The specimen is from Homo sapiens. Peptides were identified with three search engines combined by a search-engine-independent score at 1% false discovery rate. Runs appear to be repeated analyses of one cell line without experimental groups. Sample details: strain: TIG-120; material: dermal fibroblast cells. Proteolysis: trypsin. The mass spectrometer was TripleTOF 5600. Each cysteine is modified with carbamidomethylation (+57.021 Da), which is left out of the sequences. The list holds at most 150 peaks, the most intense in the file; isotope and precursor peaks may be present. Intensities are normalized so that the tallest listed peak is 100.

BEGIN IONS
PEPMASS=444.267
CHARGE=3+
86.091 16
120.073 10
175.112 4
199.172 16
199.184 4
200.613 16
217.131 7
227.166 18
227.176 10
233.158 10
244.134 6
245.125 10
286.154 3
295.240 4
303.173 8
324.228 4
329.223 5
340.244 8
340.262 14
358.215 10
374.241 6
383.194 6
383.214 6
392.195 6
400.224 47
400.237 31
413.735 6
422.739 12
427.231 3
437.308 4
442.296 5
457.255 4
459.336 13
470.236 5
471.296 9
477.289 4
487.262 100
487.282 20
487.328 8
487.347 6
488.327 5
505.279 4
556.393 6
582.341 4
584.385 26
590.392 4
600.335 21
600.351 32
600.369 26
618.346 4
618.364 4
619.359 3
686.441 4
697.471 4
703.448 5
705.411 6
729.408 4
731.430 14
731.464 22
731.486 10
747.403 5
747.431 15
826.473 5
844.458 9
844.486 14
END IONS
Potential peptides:
1. LLLFPFLSPQR (prob. 99%)
Modifications: none
Chemical formula: C66H103N15O14
Protein: Prostacyclin synthase (PTGIS, Q16647)
Taxon: Homo sapiens
Precursor neutral mass: 1329.779 Da
Peak annotations: a2 (199.184), b2 (227.176), y4++ (244.134), y2-NH3 (286.154), y2 (303.173), b3 (340.262), int(LFP) (358.215), int(LLF) (374.241), int(FPF) (392.195), y3 (400.224), y7-H2O++ (413.735), y7++ (422.739), a4 (459.336), y4-NH3 (470.236), int(LLFP) (471.296), y4 (487.262), b4 (487.328), b4 iso1 (488.327), int(LFPF) (505.279), y5-H2O (582.341), b5 (584.385), y5 (600.351), y6-H2O (729.408), y6 (747.403), y7-H2O (826.473), y7 (844.458)